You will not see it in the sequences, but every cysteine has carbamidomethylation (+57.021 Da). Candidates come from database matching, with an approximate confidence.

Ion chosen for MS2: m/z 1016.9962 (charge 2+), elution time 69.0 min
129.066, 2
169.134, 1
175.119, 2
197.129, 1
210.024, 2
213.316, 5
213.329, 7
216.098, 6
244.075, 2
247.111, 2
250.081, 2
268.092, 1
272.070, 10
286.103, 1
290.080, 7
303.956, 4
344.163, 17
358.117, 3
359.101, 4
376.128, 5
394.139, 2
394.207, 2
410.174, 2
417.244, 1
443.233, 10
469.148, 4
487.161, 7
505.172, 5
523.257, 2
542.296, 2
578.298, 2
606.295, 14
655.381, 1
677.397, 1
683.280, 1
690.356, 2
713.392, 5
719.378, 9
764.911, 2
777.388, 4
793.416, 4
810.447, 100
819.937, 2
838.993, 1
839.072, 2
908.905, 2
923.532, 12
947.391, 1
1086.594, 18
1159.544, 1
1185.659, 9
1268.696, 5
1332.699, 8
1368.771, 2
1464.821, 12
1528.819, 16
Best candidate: ECSQPVM(ox)VYIPPQAELR (99%)
Modifications: oxidation on M7
Elemental formula: C88H141N23O28S2
Calculated monoisotopic mass: 2031.9758 Da
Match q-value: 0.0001
From protein: Acetyl-CoA carboxylase 1 (Acaca, Q5SWU9)
Organism: Mus musculus
Residues whose order the peaks leave open: E1-C2, S3-Q4, P5-V6, P12-A14, E15-L16
Peaks accounted for:
- y7, 810.45
- y9, 1086.59
- int(PVM(ox)), 344.16
- y13, 1528.82
- int(PVM(ox)VY), 606.30
- y13-CH4SO, 1464.82
- y8, 923.53
- b2-H2O, 272.07
- int(PVM(ox)V), 443.23
- int(PVM(ox)VYI), 719.38
- y10, 1185.66
- y11, 1332.70
- b4-H2O, 487.16
- b2, 290.08
- int(SQ), 216.10
- y6, 713.39
- int(CSQ), 376.13
- y11-CH4SO, 1268.70
- b4, 505.17
- b3-H2O, 359.10
- y7-NH3, 793.42
- int(CSQ-H2O), 358.12
- y1, 175.12
- y13++, 764.91
- int(M(ox)VY), 410.17
- int(M(ox)VYI), 523.26
- y14-H2O++, 819.94
- int(VM(ox)), 247.11
- int(PPQA), 394.21
- b6-H2O, 683.28
- b10-CH4SO, 1159.54
- b8, 947.39
- int(PV-CO), 169.13
- y3, 417.24
- int(PV), 197.13

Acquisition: Biological source: Mus musculus. Conditions of this sample: strain: mHippoE-2; material: hippocampal cell line lysate; extract: RNA pulldown, streptavidin-agarose, biotin elution. The enzyme used for digestion was trypsin. The spectra were recorded on Q Exactive HF.